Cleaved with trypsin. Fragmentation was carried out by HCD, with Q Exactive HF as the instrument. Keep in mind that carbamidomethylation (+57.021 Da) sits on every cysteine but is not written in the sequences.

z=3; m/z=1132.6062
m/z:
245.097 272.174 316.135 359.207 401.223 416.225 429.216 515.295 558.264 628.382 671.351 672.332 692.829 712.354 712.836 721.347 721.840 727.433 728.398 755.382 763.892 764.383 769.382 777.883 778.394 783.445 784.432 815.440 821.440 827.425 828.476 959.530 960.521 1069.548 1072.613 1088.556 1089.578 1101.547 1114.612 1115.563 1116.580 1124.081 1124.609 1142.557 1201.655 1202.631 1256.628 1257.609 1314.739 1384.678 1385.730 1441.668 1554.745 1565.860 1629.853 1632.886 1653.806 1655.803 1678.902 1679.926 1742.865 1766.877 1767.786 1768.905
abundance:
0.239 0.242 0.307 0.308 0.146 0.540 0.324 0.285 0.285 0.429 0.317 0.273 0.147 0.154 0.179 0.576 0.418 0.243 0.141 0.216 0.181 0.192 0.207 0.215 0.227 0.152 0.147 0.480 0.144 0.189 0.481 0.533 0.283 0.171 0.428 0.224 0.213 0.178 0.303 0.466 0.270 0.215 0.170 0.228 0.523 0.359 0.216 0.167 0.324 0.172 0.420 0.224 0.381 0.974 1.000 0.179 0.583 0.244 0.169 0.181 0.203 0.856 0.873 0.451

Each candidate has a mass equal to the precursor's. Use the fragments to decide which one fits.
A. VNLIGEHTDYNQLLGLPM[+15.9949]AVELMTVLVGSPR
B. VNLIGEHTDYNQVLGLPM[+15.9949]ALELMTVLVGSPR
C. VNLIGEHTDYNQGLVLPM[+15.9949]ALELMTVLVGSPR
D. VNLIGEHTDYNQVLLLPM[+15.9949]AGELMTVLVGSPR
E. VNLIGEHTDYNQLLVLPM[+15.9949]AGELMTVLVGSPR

C, VNLIGEHTDYNQGLVLPM[+15.9949]ALELMTVLVGSPR.

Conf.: very high, 99%
Fragment assignments:
int PM[+15.9949] 245.097
y2 272.174
int PM[+15.9949]A 316.135
y3 359.207
y4 416.225
int LPM[+15.9949]A 429.216
y5 515.295
y6 628.382
b12++ 692.829
b13-NH3++ 712.836
b13++ 721.347
y7 727.433
b14-NH3++ 769.382
b14++ 777.883
y15-CH4SO++ 783.445
y15++ 815.440
b15++ 827.425
y9 959.530
y10 1072.613
b10 1142.557
y11 1201.655
y12 1314.739
b25++ 1384.678
y25++ 1385.730
b13 1441.668
b14 1554.745
y15 1629.853
b15 1653.806
b16 1766.877